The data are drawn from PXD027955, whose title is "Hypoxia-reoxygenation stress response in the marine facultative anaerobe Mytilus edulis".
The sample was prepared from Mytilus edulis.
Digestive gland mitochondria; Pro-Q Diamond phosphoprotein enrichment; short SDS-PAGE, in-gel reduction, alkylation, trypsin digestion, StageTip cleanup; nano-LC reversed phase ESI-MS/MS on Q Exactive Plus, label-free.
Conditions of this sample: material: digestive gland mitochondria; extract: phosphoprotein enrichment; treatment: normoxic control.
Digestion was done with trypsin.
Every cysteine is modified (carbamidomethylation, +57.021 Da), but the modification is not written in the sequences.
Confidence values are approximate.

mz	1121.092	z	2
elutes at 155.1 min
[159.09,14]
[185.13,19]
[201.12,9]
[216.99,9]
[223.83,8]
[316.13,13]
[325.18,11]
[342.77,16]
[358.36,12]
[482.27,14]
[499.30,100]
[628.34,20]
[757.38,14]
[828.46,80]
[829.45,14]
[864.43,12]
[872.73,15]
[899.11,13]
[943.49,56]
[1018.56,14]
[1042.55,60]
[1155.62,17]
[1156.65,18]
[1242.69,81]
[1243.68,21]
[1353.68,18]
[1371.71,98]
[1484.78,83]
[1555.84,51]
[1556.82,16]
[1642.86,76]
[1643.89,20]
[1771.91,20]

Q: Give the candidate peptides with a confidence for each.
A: LAVWESALESLVDSIEPINR (99%)

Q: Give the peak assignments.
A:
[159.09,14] imm. W
[185.13,19] b2+
[201.12,9] internal SL
[216.99,9] ?
[223.83,8] ?
[316.13,13] internal WE
[325.18,11] ?
[342.77,16] ?
[358.36,12] ?
[482.27,14] y4-NH3+
[499.30,100] y4+
[628.34,20] y5+
[757.38,14] b7+
[828.46,80] y7+
[829.45,14] ?
[864.43,12] ?
[872.73,15] ?
[899.11,13] ?
[943.49,56] y8+
[1018.56,14] ?
[1042.55,60] y9+
[1155.62,17] y10+
[1156.65,18] ?
[1242.69,81] y11+
[1243.68,21] ?
[1353.68,18] y12-H2O+
[1371.71,98] y12+
[1484.78,83] y13+
[1555.84,51] y14+
[1556.82,16] ?
[1642.86,76] y15+
[1643.89,20] ?
[1771.91,20] y16+

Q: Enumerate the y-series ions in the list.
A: y4, y5, y7, y8, y9, y10, y11, y12, y13, y14, y15 and y16.

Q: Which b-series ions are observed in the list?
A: b2 and b7.

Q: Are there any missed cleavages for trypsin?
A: Count: 0.

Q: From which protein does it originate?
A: RMND1 (MEDL_59039, A0A8S3UWY1), residues 268 to 287.